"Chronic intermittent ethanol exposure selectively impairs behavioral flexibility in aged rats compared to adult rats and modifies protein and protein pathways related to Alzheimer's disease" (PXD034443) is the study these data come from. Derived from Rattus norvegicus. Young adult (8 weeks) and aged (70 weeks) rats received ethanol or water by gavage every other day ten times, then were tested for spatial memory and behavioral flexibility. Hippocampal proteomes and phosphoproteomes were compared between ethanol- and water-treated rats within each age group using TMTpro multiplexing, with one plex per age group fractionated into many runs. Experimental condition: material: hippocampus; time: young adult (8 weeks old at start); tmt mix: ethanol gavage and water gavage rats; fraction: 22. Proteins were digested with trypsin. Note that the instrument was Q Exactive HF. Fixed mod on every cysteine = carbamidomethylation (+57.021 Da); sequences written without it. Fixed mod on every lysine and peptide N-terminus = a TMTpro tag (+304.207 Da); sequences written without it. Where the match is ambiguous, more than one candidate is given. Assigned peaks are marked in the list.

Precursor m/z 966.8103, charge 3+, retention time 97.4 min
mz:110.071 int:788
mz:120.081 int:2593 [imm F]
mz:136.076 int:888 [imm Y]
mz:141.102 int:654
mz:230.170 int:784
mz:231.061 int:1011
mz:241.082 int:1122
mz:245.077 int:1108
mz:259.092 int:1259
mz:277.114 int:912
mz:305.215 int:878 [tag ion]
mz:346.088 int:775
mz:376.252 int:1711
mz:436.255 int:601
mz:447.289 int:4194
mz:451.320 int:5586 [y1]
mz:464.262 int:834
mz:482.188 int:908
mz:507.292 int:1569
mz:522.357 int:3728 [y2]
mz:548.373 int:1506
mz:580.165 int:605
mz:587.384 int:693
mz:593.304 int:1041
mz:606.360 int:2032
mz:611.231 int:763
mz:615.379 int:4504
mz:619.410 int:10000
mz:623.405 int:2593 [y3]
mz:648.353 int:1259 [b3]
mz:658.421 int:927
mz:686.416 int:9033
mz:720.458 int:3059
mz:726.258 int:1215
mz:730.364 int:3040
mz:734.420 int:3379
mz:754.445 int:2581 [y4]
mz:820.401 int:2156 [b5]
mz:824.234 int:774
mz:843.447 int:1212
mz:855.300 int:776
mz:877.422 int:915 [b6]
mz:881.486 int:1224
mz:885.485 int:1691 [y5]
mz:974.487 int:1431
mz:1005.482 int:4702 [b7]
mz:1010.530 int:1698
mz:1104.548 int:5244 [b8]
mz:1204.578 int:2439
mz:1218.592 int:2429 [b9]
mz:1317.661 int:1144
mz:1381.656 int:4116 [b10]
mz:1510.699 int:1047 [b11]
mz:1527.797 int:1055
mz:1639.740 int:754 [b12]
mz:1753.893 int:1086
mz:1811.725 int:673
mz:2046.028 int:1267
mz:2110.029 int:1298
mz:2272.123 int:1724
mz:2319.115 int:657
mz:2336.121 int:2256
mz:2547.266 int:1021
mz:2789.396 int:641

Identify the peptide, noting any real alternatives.
DIDGDGQVNYEEFVQMMTAK 99%

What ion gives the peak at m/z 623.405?
The peak at m/z 623.405 belongs to y3, i.e. the last 3 residues (TAK), charge 1+.

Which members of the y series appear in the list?
y1, y2, y3, y4 and y5.

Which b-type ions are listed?
b3, b5, b6, b7, b8, b9, b10, b11 and b12.